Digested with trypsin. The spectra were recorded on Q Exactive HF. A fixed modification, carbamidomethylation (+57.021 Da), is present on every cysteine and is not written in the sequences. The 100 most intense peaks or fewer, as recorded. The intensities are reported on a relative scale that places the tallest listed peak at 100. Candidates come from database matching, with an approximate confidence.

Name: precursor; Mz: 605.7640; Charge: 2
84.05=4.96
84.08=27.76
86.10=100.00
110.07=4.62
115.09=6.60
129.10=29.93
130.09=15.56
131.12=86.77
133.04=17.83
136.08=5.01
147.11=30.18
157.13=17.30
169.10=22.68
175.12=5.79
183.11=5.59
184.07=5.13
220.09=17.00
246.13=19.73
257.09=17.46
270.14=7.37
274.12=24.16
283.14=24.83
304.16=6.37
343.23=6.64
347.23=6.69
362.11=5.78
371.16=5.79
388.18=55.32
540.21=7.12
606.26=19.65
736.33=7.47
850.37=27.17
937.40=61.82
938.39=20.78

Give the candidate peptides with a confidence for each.
1) LCSGGCDNTVK [firm, 99%]

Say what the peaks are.
84.08 is imm. K-NH3, 86.10 is imm. L/I, 129.10 is y1-H2O, 130.09 is y1-NH3, 133.04 is imm. C(cam), 147.11 is y1, 246.13 is a2, 274.12 is b2, 347.23 is y3, 362.11 is CSGG internal, 540.21 is y10-H2O^2, 736.33 is y6, 850.37 is y8, 937.40 is y9

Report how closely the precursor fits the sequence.
Compared with the calculated m/z (605.7632), the error amounts to +1.4 ppm.

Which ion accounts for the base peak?
That's imm. L/I at m/z 86.10, in other words the immonium ion of leucine or isoleucine.

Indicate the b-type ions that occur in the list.
b2.